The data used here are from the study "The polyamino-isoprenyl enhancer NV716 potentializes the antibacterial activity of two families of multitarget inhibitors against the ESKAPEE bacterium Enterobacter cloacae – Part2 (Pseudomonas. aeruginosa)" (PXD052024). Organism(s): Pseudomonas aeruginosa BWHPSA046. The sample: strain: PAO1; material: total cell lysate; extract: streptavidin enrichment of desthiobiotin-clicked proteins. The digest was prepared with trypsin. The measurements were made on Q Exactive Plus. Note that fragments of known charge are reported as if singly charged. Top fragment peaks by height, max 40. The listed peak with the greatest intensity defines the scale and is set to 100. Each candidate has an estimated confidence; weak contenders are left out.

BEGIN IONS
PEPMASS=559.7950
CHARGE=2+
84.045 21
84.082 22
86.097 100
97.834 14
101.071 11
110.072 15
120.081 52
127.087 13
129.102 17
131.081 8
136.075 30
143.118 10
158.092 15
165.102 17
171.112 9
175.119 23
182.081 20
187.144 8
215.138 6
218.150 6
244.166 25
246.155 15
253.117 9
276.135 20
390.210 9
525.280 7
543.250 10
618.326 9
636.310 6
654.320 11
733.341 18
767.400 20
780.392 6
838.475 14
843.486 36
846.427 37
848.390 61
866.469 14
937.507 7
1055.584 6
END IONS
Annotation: immonium E-18 at 84.045 | immonium L/I at 86.097 | immonium Y at 136.075 | y1 at 182.081 | y2 at 253.117 | b5 at 525.280 | b6-18 at 636.310 | b6 at 654.320 | b7 at 767.400 | a8 at 838.475 | b8 at 866.469 | b9 at 937.507
Proposed peptides:
1. GRPVDELVAY	99%
Calculated monoisotopic mass: 1117.5768 Da
Matched intensity: 34%
Bond coverage: 5 of 9
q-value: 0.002
Source protein: Probable 3-mercaptopyruvate sulfurtransferase (sseA, Q9I452)
Protein positions: 231-240
Species: Pseudomonas aeruginosa
Specificity: one end was not made by the enzyme
Residues the ladder does not order: G1-D5